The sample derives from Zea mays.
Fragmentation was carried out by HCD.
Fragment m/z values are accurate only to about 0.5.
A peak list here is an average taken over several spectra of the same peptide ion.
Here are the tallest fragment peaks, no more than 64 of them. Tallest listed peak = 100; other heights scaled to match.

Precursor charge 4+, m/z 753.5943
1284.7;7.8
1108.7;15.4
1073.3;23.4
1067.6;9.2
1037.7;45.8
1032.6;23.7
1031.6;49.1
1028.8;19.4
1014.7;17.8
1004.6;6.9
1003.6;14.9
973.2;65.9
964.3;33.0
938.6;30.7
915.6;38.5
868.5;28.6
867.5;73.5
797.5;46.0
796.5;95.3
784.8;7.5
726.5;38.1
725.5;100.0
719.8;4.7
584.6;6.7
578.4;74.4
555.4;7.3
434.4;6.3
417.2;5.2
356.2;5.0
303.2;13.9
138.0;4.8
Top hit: QRLDHFSFPGVGDEDEDEAAAFFQQR
Confidence: probable, 90%
Stretches of unproven order: Q1-F8, P9-V11, G12-E16, F23-Q24, Q25-R26
Peak assignments: {"y2": 303.2, "y4": 578.4, "y5": 725.5, "y6": 796.5, "y7": 867.5, "y7++": 434.4, "y8": 938.6, "y9": 1067.6, "b8": 1031.6, "b11": 1284.7, "b16++": 915.6, "b17++": 973.2, "b18++": 1037.7, "b19++": 1073.3, "b20++": 1108.7, "b8-NH3": 1014.7, "b17-H2O++": 964.3, "a8": 1003.6, "b18-H2O++ or b18-NH3++": 1028.8, "y5 M+1": 726.5, "y7 M+1": 868.5, "b8 M+1": 1032.6}